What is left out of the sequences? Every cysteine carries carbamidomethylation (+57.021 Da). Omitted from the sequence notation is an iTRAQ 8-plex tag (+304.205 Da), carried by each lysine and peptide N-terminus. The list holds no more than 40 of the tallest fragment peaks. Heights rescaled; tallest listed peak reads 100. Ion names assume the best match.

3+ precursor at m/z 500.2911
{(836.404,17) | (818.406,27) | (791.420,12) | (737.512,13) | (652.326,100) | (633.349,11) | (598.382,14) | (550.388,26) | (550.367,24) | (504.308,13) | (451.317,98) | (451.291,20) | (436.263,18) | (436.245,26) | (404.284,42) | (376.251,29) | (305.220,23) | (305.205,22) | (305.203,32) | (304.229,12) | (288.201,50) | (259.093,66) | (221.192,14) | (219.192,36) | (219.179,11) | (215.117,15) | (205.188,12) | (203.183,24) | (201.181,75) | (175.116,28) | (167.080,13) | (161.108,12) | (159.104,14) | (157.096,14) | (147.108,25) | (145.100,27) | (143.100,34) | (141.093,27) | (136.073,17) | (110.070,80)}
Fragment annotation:
y1 451.317
y2 550.388
b1 436.245
b3 652.326
b5 836.404
b5-H2O 818.406
Top hit: MTDPSLVK 90%
PTMs: only the fixed ones
Elemental formula: C52[13C]14H115N15[15N]2O19S
Share of listed intensity explained: 25%
Bonds covered: 5 of 7
Neutral mass: 1497.851 Da
Order taken from the database: T2-D3, P4-S5

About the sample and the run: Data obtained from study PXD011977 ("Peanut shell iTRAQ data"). Origin (species): Arachis hypogaea. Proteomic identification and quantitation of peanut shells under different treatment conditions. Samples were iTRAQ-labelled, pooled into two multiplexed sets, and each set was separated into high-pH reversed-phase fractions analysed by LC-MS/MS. enzyme=trypsin. Instrument = TripleTOF 5600.